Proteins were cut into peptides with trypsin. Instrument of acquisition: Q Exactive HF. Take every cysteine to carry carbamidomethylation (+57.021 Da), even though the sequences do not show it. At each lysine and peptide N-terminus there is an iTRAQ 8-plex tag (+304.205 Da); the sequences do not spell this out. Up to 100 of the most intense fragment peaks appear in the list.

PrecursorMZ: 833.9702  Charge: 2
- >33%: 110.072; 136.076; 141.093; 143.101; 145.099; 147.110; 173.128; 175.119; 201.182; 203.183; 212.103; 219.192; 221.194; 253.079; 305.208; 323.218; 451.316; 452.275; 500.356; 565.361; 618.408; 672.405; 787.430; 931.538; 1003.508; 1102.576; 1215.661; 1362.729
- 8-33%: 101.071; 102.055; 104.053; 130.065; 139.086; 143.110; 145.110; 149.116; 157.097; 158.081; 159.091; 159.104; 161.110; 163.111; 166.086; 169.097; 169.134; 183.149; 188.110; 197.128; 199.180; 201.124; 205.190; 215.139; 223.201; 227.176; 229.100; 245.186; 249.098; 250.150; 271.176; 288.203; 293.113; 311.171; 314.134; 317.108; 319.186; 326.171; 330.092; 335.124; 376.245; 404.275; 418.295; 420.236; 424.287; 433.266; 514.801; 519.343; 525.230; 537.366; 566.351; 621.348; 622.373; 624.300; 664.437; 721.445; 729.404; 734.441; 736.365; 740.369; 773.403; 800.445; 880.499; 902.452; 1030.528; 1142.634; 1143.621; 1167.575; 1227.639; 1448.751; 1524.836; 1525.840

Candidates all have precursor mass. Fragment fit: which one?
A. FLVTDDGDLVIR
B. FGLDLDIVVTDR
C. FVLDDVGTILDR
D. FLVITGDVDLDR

FLVTDDGDLVIR, listed as A. Matched fragment ions of the b and y series: 14 for A, 3 for B, 5 for C and 7 for D.

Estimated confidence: almost certain, 99%
What each peak is:
ion	m/z
y1	175.119
y2-NH3	271.176
y2	288.203
a1	424.287
b1	452.275
y4	500.356
a2	537.366
b2	565.361
b3	664.437
y6	672.405
y7	787.430
b5	880.499
y8	902.452
y9	1003.508
y10	1102.576
b8	1167.575
y11	1215.661
Likely co-fragmented peptide: TIVPTDPNVILTEAYDK (3+, m/z 833.14): y1 451.316, b2 519.343, y3 729.404, y4 800.445, b6 931.538, b8 1142.634, y7 1143.621